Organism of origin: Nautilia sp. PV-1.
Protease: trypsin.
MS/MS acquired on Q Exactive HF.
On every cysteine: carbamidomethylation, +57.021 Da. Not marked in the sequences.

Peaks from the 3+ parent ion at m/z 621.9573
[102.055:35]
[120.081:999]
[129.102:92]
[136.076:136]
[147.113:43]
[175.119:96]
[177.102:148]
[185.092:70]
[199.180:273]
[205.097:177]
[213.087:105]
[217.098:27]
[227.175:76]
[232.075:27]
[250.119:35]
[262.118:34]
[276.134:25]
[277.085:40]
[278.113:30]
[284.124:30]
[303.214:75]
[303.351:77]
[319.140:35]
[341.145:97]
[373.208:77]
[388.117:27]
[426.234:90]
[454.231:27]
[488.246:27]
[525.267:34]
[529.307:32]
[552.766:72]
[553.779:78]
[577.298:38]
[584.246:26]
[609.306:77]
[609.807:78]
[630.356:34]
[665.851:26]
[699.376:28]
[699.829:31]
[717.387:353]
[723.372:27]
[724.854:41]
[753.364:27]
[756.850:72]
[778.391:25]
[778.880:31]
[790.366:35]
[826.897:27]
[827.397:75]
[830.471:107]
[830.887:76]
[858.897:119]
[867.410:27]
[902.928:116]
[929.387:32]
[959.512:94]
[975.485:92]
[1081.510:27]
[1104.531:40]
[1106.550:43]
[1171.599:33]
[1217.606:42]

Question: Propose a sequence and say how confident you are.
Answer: FGFNYEM(ox)EISTRPEK
Estimated confidence: 99%

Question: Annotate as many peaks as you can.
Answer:
| m/z | ion |
|---|---|
| 120.081 | F immonium |
| 717.387 | y6 |
| 205.097 | b2 |
| 177.102 | a2 |
| 136.076 | Y immonium |
| 858.897 | y14(2+) |
| 830.471 | y7 |
| 959.512 | y8 |
| 129.102 | y1-H2O |
| 553.779 | y9(2+) |
| 373.208 | y3 |
| 756.850 | y12(2+) |
| 147.113 | y1 |
| 1106.550 | y9 |
| 724.854 | y12-CH4SO(2+) |
| 277.085 | internal EM(ox) |
| 319.140 | internal GFN |
| 102.055 | E immonium |
| 250.119 | internal NY-CO |
| 630.356 | y5 |
| 262.118 | internal FN |
| 1171.599 | y10-CH4SO |
| 529.307 | y4 |
| 699.829 | y11(2+) |
| 278.113 | internal NY |
| 699.376 | y6-H2O |
| 826.897 | y14-CH4SO(2+) |

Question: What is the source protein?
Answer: Threonine--tRNA ligase (thrS, B9L5U7, Nautilia profundicola), residues 387 to 401.

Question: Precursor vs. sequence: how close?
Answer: Referenced to the computed m/z of 621.9576, the error is -0.4 ppm.